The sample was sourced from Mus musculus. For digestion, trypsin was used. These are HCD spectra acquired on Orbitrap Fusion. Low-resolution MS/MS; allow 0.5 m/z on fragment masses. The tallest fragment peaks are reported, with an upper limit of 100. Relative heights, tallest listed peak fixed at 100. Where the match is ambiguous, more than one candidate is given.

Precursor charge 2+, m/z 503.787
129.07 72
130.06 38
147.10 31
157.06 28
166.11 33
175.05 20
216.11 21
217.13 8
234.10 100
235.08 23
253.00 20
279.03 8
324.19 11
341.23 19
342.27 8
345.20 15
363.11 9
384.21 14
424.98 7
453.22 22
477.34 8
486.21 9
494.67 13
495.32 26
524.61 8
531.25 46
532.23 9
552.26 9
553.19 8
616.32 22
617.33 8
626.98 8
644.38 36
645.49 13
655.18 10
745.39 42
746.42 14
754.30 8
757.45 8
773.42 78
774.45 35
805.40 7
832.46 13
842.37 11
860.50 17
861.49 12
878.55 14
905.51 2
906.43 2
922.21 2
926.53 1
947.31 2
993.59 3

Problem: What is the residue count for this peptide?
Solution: Length: 8 residues.

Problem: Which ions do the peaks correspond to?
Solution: 234.10 = y2 | 773.42 = b6 | 129.07 = a1 | 531.25 = b4 | 644.38 = b5 | 774.45 = b6 iso1 | 147.10 = y1 | 216.11 = y2-18 | 860.50 = b7 | 345.20 = y3-18 | 384.21 = b3 | 832.46 = y7-18 or a7 | 494.67 = parent-18^2 | 645.49 = b5 iso1 | 861.49 = b7 iso1 | 842.37 = b7-18 | 363.11 = y3 | 532.23 = b4 iso1

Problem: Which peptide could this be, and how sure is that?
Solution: RLNFLESK
Reliability: 0.99

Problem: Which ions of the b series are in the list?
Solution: b3, b4, b5, b6 and b7.

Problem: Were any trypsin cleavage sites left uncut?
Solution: Yes, 1: after R1.

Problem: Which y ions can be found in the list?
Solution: y1, y2 and y3.